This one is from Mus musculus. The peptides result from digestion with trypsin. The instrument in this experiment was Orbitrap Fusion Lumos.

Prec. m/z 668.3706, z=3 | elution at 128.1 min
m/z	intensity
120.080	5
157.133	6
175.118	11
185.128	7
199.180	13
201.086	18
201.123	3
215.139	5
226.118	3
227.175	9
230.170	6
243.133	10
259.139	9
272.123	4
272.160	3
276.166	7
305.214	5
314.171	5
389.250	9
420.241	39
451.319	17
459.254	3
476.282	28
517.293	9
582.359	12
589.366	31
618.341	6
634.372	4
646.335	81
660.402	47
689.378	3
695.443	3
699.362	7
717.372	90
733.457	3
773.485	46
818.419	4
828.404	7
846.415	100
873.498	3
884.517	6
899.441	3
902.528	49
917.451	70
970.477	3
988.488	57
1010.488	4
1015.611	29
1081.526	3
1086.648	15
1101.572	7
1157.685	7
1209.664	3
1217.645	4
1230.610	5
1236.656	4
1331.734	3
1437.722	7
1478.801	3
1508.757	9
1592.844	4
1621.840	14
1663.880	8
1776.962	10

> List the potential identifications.
[TMTpro]-DPEAEAALELALSITR [0.99]

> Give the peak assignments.
157.133 internal AL-CO
175.118 y1
185.128 internal AL
201.086 internal EA
201.123 internal LS
215.139 internal IT
243.133 internal LE
259.139 y2-NH3
272.123 internal AEA
272.160 internal ALS
276.166 y2
305.214 tag ion
314.171 internal ALE
389.250 y3
420.241 b1
459.254 y4-NH3
476.282 y4
517.293 b2
589.366 y5
618.341 a3
646.335 b3
660.402 y6
689.378 a4
699.362 b4-H2O
717.372 b4
773.485 y7
818.419 a5
828.404 b5-H2O
846.415 b5
884.517 y8-H2O
899.441 b6-H2O
902.528 y8
917.451 b6
970.477 b7-H2O
988.488 b7
1015.611 y9
1086.648 y10
1101.572 b8
1157.685 y11
1230.610 b9

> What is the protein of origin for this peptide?
Valine--tRNA ligase (Vars1, Q9Z1Q9), residues 1100 to 1115.